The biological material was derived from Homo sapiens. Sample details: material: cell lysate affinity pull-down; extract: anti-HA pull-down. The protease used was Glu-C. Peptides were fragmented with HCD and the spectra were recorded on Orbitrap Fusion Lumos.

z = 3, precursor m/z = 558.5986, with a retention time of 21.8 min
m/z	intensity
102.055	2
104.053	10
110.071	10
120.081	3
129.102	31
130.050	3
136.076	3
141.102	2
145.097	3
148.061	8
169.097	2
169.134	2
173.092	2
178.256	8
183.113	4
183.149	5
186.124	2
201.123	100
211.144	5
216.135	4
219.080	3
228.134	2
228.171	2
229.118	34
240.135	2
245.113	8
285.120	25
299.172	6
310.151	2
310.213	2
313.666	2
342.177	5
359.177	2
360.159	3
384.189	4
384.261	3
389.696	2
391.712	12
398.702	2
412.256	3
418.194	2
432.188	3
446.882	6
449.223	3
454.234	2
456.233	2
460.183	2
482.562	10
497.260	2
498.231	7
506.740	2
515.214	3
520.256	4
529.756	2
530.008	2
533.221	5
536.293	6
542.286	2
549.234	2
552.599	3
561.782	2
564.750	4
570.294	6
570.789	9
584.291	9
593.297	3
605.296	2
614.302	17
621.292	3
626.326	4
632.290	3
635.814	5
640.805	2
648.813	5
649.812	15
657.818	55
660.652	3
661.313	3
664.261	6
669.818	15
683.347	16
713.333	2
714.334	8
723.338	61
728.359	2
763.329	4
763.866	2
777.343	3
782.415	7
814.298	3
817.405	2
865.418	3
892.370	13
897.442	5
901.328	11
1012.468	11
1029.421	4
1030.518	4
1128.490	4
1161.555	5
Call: DLMSSKDDVGKNVHE, 0.99
Formula: C68H112N20O27S
Cleavages seen: 14 of 14
Protein: Myosin-10 (MYH10, P35580)
Stretches of unproven order: none
Assigned peaks: 102.055 is immonium E | 104.053 is immonium M | 110.071 is immonium H | 130.050 is y1-H2O | 148.061 is y1 | 186.124 is int. GK | 201.123 is a2 | 216.135 is int. SK | 219.080 is int. MS | 229.118 is b2 | 285.120 is y2 | 313.666 is y5++ | 342.177 is y6++ | 360.159 is b3 | 384.189 is y3 | 391.712 is y7++ | 418.194 is int. SSKD | 449.223 is y8++ | 482.562 is y13+++ | 498.231 is y4 | 506.740 is y9++ | 520.256 is y14+++ | 552.599 is precursor-H2O+++ | 561.782 is y10-H2O++ | 570.789 is y10++ | 605.296 is y11-H2O++ | 614.302 is y11++ | 626.326 is y5 | 648.813 is y12-H2O++ | 657.818 is y12++ | 683.347 is y6 | 714.334 is y13-H2O++ | 723.338 is y13++ | 763.866 is b14++ | 777.343 is b7 | 782.415 is y7 | 892.370 is b8 | 897.442 is y8 | 1012.468 is y9